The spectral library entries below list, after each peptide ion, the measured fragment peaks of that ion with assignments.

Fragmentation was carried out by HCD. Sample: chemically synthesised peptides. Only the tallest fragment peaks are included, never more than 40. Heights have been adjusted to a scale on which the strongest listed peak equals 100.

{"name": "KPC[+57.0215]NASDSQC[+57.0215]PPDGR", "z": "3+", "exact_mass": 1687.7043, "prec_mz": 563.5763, "x": [110.072, 129.102, 133.043, 147.113, 166.062, 209.103, 216.098, 232.141, 251.150, 271.140, 351.156, 430.192, 430.686, 444.222, 485.264, 485.708, 494.712, 525.884, 527.910, 533.893, 539.895, 541.273, 552.224, 557.257, 557.572, 557.906, 558.588, 574.726, 658.299, 690.288, 701.305, 719.793, 737.305, 737.802, 740.813, 741.298, 773.324, 860.357, 988.417, 1148.443], "abundance": [7, 25, 16, 5, 9, 14, 6, 14, 16, 34, 7, 7, 7, 15, 7, 6, 7, 27, 7, 6, 7, 100, 6, 5, 18, 23, 6, 11, 6, 6, 31, 28, 8, 10, 16, 8, 16, 9, 18, 7], "ion": ["", "", "immonium C(cam)", "", "", "", "internal SQ", "y2", "", "y5^2", "y6^2", "", "b8^2", "y4", "", "b9-H2O^2", "b9^2", "", "", "", "", "y5", "", "", "prec-H2O^3", "prec-NH3^3", "", "b10^2", "b6", "", "y6", "", "", "", "", "", "b7", "b8", "b9", "b10"]}
Match confidence: 99%

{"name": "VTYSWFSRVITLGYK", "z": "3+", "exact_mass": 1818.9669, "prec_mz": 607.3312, "x": [120.081, 128.107, 129.102, 130.087, 136.076, 138.092, 147.113, 155.118, 159.092, 173.129, 183.113, 183.149, 201.124, 223.108, 237.124, 245.096, 265.118, 310.177, 367.198, 480.283, 576.357, 581.330, 592.347, 685.387, 685.887, 728.902, 787.496, 801.428, 801.927, 810.434, 810.935, 834.444, 860.958, 971.618, 1036.620, 1140.586, 1147.624, 1183.681, 1310.694, 1411.729], "abundance": [12, 38, 34, 23, 93, 7, 42, 7, 21, 75, 9, 6, 40, 8, 25, 9, 8, 25, 44, 17, 11, 21, 17, 25, 25, 65, 7, 8, 9, 92, 100, 7, 51, 14, 7, 8, 7, 10, 16, 6], "ion": ["immonium F", "", "y1-H2O", "y1-NH3", "immonium Y", "", "y1", "", "immonium W", "a2", "b2-H2O", "", "b2", "", "internal TY-CO", "", "internal TY", "y2", "y3", "y4", "", "y5", "y10^2", "y11^2", "y11^2+i", "y12^2", "", "y13-H2O^2", "y13-NH3^2", "y13^2", "y13^2+i", "", "y14^2", "", "y9", "", "", "y10", "", ""]}
Match confidence: 99%

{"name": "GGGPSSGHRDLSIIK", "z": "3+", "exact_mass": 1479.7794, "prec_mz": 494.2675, "x": [115.050, 127.050, 127.087, 129.103, 130.086, 147.113, 155.082, 169.097, 172.072, 199.180, 260.197, 270.145, 431.246, 431.581, 437.246, 450.249, 456.253, 469.231, 475.259, 482.589, 487.613, 488.265, 506.288, 506.790, 507.291, 519.807, 525.769, 554.279, 554.767, 563.325, 597.830, 604.851, 605.353, 606.839, 611.307, 611.820, 627.324, 655.366, 683.874, 691.403], "abundance": [12, 5, 11, 19, 8, 18, 6, 12, 8, 7, 9, 10, 7, 13, 100, 11, 55, 6, 19, 16, 7, 6, 8, 21, 26, 16, 8, 7, 7, 34, 7, 19, 43, 77, 8, 6, 14, 55, 37, 8], "ion": ["b2", "", "", "y1-H2O", "y1-NH3", "y1", "", "", "b3", "", "y2", "", "", "", "y12^3", "", "y13^3", "", "y14^3", "", "", "prec-H2O^3", "", "", "", "y9^2", "", "", "", "y10^2", "y11-H2O^2", "", "", "y11^2", "b13^2", "", "", "y12^2", "y13^2", ""]}
Match confidence: 99%